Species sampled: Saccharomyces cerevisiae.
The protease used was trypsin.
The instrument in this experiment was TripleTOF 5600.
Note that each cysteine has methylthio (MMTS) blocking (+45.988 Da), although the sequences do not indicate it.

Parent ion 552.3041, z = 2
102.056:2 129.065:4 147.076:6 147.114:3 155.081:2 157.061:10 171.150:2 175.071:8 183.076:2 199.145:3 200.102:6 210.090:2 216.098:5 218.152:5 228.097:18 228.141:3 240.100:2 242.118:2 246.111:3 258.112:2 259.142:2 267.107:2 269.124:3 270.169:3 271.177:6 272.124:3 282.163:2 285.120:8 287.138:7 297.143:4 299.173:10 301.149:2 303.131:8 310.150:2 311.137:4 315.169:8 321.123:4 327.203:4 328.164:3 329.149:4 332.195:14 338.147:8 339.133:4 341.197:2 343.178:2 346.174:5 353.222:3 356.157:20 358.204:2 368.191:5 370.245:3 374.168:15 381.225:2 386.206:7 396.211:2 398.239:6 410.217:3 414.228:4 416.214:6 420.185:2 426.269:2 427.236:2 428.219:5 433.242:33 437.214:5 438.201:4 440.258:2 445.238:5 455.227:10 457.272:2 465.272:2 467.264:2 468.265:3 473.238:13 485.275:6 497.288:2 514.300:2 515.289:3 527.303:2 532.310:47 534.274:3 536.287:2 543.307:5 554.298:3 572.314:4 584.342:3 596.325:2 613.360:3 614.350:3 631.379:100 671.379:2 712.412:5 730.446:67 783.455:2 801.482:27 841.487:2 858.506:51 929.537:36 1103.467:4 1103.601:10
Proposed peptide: SSAGAVVVTNAK, 99%
Modifications: none | Mass error: -4.2 ppm | Intensity explained: 77% | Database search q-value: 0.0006 | Source protein: Glycoprotein (YGP1, A6ZRS4) | Position in protein: 125-136 | Species: Saccharomyces cerevisiae | Measured neutral mass: 1102.594 Da
Ion assignments: 147.114 y(1) | 218.152 y(2) | 332.195 y(3) | 433.242 y(4) | 532.310 y(5) | 631.379 y(6) | 730.446 y(7) | 801.482 y(8) | 858.506 y(9) | 929.537 y(10) | 465.272 y(10)^2+ | 175.071 b(2) | 246.111 b(3) | 303.131 b(4) | 374.168 b(5) | 473.238 b(6) | 572.314 b(7) | 671.379 b(8) | 315.169 y(3)-NH3 | 416.214 y(4)-NH3 | 514.300 y(5)-H2O | 515.289 y(5)-NH3 | 613.360 y(6)-H2O | 614.350 y(6)-NH3 | 841.487 y(9)-NH3 | 157.061 b(2)-H2O | 228.097 b(3)-H2O | 285.120 b(4)-H2O | 356.157 b(5)-H2O | 455.227 b(6)-H2O | 554.298 b(7)-H2O | 147.076 a(2) | 346.174 a(5) | 543.307 precursor-H2O^2+ | 129.065 internal-AG | 171.150 internal-VV-CO | 199.145 internal-VV | 200.102 internal-AGA | 216.098 internal-TN | 269.124 internal-TNA-H2O | 287.138 internal-TNA | 299.173 internal-AGAV | 327.203 internal-GAVV | 386.206 internal-VTNA